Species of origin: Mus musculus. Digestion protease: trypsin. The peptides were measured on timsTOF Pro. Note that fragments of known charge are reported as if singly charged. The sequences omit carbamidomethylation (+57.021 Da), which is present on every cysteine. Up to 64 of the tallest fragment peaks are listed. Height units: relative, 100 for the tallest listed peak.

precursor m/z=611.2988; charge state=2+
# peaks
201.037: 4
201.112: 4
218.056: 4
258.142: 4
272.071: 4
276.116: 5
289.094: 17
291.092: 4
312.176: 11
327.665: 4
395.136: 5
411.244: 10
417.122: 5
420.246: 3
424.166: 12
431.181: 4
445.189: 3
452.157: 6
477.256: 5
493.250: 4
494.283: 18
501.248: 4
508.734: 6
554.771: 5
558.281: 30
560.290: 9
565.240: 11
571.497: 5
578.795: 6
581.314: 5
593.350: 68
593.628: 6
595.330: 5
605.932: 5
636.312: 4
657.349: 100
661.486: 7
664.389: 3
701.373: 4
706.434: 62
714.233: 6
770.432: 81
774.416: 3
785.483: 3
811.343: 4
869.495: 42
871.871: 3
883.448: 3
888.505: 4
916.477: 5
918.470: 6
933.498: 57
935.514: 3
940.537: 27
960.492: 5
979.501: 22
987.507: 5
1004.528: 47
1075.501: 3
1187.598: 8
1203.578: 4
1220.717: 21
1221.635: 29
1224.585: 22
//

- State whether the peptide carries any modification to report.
  Affirmative: oxidation on M7.

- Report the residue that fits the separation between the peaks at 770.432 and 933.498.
  The step is 163.066; tyrosine (Y) has residue mass 163.063 and matches it.

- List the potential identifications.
  1. GCAYIVM[Oxidation]VHR - 99%

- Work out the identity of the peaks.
  b2+ 218.056; b3+ 289.094; y2+ 312.176; internal CAY 395.136; y3+ 411.244; a4+ 424.166; b4+ 452.157; y4-CH4SO+ 494.283; y4+ 558.281; b5+ 565.240; y5-CH4SO+ 593.350; y5+ 657.349; y6-CH4SO+ 706.434; y6+ 770.432; b7+ 811.343; y7-CH4SO+ 869.495; y7-NH3+ 916.477; y7+ 933.498; y8-CH4SO+ 940.537; y8-NH3+ 987.507; y8+ 1004.528

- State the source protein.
  SR-related and CTD-associated factor 4 (Scaf4, Q7TSH6), residues 605 to 614.

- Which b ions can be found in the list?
  b2, b3, b4, b5 and b7.

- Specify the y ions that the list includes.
  y2, y3, y4, y5, y6, y7 and y8.

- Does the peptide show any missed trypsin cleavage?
  None present.